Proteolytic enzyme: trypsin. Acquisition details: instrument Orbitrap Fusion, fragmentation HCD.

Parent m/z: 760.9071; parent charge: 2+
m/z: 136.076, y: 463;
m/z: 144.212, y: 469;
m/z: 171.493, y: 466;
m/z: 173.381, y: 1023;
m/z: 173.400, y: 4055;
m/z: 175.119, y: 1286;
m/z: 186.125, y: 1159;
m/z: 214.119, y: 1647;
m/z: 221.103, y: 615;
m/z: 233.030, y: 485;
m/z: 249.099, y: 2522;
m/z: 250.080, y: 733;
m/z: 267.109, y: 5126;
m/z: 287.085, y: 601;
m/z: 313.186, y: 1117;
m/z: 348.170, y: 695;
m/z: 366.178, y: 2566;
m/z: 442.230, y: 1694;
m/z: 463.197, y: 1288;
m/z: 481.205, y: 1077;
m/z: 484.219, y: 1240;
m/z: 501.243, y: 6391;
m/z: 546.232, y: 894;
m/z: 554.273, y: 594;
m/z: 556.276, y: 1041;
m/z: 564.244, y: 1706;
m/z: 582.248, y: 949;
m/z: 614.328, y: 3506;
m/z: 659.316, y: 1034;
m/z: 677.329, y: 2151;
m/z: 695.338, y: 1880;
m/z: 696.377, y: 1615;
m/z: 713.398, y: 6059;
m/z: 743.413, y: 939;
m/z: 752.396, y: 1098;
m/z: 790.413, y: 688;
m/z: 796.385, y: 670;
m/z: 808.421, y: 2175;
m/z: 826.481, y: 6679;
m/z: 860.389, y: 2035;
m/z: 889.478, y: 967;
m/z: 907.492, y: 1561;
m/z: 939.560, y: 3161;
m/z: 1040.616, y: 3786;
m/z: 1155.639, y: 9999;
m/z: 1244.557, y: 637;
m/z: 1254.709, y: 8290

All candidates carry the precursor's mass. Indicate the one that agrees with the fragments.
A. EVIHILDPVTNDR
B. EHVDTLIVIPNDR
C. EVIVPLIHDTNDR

It is B, EHVDTLIVIPNDR. Matched b and y ions: 2 for A, 17 for B and 2 for C.

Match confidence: very strong
Annotated peaks: 1155.639 [y(10)], 1254.709 [y(11)], 826.481 [y(7)], 501.243 [y(4)], 713.398 [y(6)], 267.109 [b(2)], 1040.616 [y(9)], 614.328 [y(5)], 939.560 [y(8)], 366.178 [b(3)], 249.099 [b(2)-H2O], 808.421 [b(7)], 677.329 [b(6)-H2O], 695.338 [b(6)], 564.244 [b(5)-H2O], 907.492 [b(8)], 463.197 [b(4)-H2O], 175.119 [y(1)], 484.219 [y(4)-NH3], 752.396 [p-NH3^2+], 481.205 [b(4)], 889.478 [b(8)-H2O], 582.248 [b(5)], 348.170 [b(6)^2+], 790.413 [b(7)-H2O]